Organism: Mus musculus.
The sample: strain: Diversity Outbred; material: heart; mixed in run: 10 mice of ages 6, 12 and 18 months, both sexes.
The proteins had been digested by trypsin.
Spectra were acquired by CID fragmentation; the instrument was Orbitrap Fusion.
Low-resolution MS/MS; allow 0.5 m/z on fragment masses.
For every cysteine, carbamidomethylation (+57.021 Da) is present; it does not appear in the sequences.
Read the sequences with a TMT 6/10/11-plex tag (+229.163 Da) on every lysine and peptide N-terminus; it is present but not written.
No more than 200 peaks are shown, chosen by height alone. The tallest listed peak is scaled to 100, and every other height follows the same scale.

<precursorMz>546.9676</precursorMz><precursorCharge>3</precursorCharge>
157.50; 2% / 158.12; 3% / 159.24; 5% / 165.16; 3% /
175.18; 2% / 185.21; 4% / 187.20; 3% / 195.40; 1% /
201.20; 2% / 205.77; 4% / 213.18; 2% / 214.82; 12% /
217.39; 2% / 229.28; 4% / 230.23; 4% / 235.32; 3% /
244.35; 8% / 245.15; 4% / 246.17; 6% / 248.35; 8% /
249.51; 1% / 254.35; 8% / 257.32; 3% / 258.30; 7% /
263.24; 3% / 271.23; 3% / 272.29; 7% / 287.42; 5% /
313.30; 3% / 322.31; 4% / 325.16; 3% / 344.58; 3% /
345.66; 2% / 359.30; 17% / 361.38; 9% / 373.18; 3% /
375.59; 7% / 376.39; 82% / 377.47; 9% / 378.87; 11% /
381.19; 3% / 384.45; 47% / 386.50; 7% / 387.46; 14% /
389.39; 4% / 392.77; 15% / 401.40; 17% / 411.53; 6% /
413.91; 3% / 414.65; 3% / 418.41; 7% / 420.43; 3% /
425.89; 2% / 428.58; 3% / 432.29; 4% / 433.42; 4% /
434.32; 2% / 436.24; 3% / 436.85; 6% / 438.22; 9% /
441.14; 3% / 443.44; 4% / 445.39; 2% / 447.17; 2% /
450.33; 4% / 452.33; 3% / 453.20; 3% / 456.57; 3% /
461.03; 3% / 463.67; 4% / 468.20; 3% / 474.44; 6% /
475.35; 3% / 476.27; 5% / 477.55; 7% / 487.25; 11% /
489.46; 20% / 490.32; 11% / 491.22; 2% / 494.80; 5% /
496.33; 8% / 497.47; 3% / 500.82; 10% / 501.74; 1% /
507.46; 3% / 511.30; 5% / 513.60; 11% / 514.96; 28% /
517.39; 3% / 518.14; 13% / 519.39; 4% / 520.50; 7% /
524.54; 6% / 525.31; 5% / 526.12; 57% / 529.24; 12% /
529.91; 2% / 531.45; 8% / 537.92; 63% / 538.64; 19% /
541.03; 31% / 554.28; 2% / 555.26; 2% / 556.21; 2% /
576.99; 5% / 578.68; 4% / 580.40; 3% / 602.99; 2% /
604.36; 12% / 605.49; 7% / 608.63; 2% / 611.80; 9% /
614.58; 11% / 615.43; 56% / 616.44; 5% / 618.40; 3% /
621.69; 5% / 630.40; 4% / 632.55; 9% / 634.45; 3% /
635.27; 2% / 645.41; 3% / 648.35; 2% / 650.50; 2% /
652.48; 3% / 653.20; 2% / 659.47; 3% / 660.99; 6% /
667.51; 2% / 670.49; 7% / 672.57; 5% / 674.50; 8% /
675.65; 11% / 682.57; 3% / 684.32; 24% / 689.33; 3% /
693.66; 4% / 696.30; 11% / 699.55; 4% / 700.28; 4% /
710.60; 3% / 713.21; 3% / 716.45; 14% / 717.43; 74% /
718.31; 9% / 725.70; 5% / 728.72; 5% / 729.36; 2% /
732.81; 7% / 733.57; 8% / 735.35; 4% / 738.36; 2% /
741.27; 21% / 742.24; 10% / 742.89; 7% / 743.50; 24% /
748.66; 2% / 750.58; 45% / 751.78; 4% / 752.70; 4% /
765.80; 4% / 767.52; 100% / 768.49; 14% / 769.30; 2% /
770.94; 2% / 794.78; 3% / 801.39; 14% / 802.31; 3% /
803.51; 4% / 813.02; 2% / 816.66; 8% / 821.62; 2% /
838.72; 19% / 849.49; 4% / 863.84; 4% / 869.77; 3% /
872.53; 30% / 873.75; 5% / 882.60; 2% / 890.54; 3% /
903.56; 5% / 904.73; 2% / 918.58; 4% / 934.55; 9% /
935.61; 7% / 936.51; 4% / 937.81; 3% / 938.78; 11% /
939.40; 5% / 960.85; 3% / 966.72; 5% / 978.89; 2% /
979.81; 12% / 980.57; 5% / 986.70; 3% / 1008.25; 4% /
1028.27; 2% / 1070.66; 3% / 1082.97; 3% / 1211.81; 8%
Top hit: EQQWAPLERPR 99%
Mods: only the fixed ones
Intensity explained: 25%
Bonds covered: 9 of 10
Protein: Papilin (Papln, Q9EPX2)
Protein positions: 574-584
Protein's organism: Mus musculus
Order not shown by the fragments: L7-E8
Interpreted peaks: 767.52 is y(6), 615.43 is b(3), 384.45 is y(6)++, 541.03 is precursor-H2O+++, 872.53 is b(5), 684.32 is b(9)++, 359.30 is b(1), 401.40 is b(4)++, 801.39 is b(4), 768.49 is y(6) 13C, 214.82 is y(3)++, 675.65 is b(9)-H2O++, 487.25 is b(2), 670.49 is y(5), 272.29 is y(2), 616.44 is b(3) 13C, 159.24 is imm. W, 802.31 is b(4) 13C, 175.18 is y(1)